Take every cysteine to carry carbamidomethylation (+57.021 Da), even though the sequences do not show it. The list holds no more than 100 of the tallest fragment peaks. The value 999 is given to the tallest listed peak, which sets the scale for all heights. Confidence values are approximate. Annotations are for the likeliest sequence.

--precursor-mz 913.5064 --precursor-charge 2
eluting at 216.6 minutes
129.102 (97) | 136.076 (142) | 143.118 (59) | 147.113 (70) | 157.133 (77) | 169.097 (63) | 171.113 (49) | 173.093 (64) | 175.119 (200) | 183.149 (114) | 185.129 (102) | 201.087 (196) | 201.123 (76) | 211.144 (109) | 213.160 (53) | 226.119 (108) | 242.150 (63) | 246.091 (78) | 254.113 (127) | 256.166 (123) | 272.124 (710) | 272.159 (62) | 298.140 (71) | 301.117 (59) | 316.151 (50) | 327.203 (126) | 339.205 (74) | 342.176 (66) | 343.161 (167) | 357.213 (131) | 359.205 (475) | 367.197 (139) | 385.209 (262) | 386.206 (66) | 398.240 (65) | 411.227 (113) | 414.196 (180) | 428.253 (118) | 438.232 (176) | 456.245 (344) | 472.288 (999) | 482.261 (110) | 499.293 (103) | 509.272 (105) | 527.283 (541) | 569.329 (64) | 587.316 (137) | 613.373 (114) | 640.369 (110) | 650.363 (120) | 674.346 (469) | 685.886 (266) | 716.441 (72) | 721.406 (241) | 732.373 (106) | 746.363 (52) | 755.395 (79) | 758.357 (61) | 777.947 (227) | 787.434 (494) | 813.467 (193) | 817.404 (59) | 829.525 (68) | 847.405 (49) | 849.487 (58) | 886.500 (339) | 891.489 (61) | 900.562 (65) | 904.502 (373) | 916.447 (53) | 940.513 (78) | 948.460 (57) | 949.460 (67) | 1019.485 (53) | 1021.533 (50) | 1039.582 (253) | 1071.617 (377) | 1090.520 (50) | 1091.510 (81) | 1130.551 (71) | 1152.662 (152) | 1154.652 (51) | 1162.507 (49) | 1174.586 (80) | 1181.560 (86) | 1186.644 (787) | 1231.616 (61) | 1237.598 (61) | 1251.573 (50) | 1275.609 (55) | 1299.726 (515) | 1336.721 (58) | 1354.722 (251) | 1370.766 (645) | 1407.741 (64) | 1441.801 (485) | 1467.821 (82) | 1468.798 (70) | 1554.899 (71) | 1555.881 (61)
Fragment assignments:
147.113: y1 +K
1071.617: y10
1186.644: y11 +D
1299.726: y12 +L
650.363: y12^2
1370.766: y13 +A
685.886: y13^2
1441.801: y14 +A
721.406: y14^2
256.166: b3 +GVV
385.209: b4 +E
456.245: b5 +A
527.283: b6 +A
640.369: b7 +L
755.395: b8 +D
367.197: b4-18
438.232: b5-18
509.272: b6-18
129.102: a2
357.213: a4
428.253: a5
904.502: parent-18^2
254.113: int(EAA-18)
272.124: int(EAA)
272.159: int(SLA)
298.140: int(LDS-18)
316.151: int(LDS)
Putative peptide: GVVEAALDSSLAIARPEK, probability 90%
Modifications: none; Bonds covered: 7 of 17

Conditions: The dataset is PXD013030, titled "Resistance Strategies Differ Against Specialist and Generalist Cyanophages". The sample: organism: Synechococcus; treatment: cyanophage infection. Protease for the digest: trypsin. Spectra were recorded on Q Exactive using HCD fragmentation.